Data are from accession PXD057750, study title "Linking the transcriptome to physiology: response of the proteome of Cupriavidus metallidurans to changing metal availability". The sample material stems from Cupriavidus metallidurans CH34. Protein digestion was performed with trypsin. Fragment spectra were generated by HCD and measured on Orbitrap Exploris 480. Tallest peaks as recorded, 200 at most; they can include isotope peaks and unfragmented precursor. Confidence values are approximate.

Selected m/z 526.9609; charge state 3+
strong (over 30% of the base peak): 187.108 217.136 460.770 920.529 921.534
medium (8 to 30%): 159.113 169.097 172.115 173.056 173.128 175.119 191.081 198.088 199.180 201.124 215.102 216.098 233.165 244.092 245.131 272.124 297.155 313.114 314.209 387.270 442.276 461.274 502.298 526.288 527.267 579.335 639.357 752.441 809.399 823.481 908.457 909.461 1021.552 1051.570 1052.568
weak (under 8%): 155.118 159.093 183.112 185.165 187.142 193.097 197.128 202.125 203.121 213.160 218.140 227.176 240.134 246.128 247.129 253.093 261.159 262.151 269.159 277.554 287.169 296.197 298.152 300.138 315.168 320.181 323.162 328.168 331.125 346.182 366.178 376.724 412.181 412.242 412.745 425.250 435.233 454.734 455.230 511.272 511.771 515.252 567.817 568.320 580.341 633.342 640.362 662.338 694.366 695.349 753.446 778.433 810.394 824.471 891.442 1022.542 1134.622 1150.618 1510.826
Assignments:
175.119,y1
442.276,y4
579.335,y5
694.366,y6
809.399,y7
908.457,y8
454.734,y8^2
1021.552,y9
511.272,y9^2
1134.622,y10
567.817,y10^2
245.131,b2
346.182,b3
425.250,y4-NH3
891.442,y8-NH3
328.168,b3-H2O
217.136,a2
296.197,internal ITV-H2O
314.209,internal ITV
218.140,a2 M+1
511.771,y9^2 M+1
568.320,y10^2 M+1
580.341,y5 M+1
909.461,y8 M+1
Assignment: MITVLIVDDHPAVR (firm, 99%)
Molecular formula: C70H119N19O20S
Error: +0.6 ppm
Cleavages seen: 10 of 13
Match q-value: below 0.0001
Observed mass: 1577.861 Da
Residues the ladder does not order: M1-I2, P11-V13
Likely also present: VDGASVMPAIHDVLR, 3+, precursor 527.28. Ions: b2 215.102, b3 272.124, y3 387.270, y4 502.298, y5 639.357, y6 752.441, y7 823.481, y8 920.529, y9 1051.570